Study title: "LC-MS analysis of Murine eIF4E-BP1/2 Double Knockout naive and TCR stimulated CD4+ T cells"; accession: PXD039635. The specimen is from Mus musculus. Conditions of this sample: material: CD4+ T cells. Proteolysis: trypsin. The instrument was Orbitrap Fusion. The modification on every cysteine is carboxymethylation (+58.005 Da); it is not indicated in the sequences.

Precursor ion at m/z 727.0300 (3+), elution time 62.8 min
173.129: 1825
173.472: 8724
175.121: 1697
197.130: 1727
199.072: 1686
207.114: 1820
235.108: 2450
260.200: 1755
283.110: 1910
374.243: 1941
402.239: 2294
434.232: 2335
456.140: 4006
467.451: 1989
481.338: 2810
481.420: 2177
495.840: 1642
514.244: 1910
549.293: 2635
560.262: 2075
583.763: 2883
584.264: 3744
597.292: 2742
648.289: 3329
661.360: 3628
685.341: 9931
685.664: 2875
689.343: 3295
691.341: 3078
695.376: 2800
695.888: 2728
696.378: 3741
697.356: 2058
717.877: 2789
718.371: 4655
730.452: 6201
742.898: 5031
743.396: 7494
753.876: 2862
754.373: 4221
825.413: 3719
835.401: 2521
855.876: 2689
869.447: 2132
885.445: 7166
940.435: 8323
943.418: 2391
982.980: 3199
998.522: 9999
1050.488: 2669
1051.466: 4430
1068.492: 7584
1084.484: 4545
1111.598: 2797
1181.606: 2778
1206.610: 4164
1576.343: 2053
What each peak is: y5+ at 549.293, y7+ at 825.413, y8+ at 940.435, y9+ at 1068.492, b4+ at 402.239, b9+ at 885.445, b10+ at 998.522, b11+ at 1111.598, y9-H2O+ at 1050.488, y9-NH3+ at 1051.466, a4+ at 374.243, internal-PAEEGL at 597.292
Top candidate: KSSVPAEEGLIQDEFSESVK
Confidence: 90%
Modifications: none
Calculated monoisotopic mass: 2178.0692 Da
Precursor mass error: -0.5 ppm
Matched intensity: 28%
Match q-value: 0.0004
Source protein: Leucyl-cystinyl aminopeptidase (Lnpep, Q8C129)
Location: 334-353
Organism: Mus musculus
Neutral mass: 2178.068 Da
Residues the ladder does not order: K1-V4, P5-G9, E14-F15, S16-K20